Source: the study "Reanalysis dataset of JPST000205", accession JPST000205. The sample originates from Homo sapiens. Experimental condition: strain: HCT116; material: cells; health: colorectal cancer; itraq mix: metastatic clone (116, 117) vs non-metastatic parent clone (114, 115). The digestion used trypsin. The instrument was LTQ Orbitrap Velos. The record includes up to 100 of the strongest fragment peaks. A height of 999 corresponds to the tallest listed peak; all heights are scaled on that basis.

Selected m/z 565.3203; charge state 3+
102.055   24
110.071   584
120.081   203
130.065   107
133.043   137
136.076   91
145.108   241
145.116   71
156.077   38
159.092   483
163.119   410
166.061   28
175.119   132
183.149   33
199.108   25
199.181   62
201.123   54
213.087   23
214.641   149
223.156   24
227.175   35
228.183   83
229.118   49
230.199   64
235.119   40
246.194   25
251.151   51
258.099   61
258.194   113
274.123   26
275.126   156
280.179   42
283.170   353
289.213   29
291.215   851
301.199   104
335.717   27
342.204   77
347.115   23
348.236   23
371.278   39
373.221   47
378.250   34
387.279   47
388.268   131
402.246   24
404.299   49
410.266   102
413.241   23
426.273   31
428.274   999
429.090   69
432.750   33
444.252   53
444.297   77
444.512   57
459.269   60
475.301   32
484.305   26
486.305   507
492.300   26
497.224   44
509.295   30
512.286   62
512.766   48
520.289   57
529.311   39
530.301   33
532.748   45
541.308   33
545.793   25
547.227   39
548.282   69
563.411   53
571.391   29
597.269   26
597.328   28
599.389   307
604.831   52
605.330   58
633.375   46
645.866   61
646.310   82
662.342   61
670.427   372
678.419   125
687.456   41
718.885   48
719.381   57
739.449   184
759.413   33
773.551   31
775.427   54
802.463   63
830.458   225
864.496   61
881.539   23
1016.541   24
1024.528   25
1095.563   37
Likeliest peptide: (+144.10)-LLDIAC(+57.02)WIHHK(+144.10), confident
Calculated monoisotopic mass: 1692.9378 Da | Precursor mass error: +0.8 ppm | Matched intensity: 63% | Cleavages seen: 10 of 10 | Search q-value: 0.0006 | Species: Homo sapiens | Observed mass: 1692.939 Da
Ions assigned: 110.071 = imm H | 133.043 = imm C(cam) | 159.092 = imm W | 201.123 = int(LD-CO) | 214.641 = y2 2+ | 223.156 = int(IH-CO) | 229.118 = int(LD) | 230.199 = a1 | 251.151 = int(IH) | 258.194 = b1 | 275.126 = int(HH) | 283.170 = y3 2+ | 291.215 = y1 | 342.204 = int(LDI) | 347.115 = int(C(+57.02)W) | 371.278 = b2 | 410.266 = y2-H2O | 413.241 = int(LDIA) | 428.274 = y2 | 432.750 = y5 2+ | 486.305 = b3 | 512.766 = y6 2+ | 548.282 = y7 2+ | 571.391 = a4 | 599.389 = b4 | 604.831 = y8 2+ | 605.330 = y8 2+ 13C | 662.342 = y9 2+ | 670.427 = b5 | 678.419 = y4 | 718.885 = y10 2+ | 719.381 = y10 2+ 13C | 802.463 = a6 | 830.458 = b6 | 864.496 = y5 | 1016.541 = b7 | 1024.528 = y6 | 1095.563 = y7